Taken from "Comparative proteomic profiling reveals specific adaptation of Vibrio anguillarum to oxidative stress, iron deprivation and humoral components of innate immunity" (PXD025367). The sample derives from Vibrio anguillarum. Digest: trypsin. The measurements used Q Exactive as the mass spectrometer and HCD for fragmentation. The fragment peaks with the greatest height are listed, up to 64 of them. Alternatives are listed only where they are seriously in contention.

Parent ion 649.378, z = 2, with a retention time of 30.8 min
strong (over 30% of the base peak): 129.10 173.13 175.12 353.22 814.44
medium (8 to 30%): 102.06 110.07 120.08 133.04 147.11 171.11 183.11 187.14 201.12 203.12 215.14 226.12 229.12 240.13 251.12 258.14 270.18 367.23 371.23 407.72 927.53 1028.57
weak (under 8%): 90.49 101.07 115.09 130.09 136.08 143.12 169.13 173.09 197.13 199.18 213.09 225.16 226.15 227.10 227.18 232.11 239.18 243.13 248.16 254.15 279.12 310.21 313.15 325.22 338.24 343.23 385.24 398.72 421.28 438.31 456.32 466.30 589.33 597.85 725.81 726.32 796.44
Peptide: LGVTIPQSVLDR [0.99]
Modified residues: none | Molecular formula: C57H100N16O18 | Calculated mass: 1296.7402 Da | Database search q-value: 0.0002 | Neutral mass: 1296.741 Da | Residues whose order the peaks leave open: L1-G2, P6-Q7, S8-D11
Assignments:
101.07  immonium Q
143.12  a(2)
171.11  b(2)
175.12  y(1)
240.13  internal GVT-H2O
258.14  internal GVT
270.18  b(3)
313.15  internal PQS
343.23  a(4)
353.22  b(4)-H2O
371.23  b(4)
407.72  y(7)^2
466.30  b(5)-H2O
589.33  y(5)
796.44  y(7)-H2O
814.44  y(7)
927.53  y(8)
1028.57  y(9)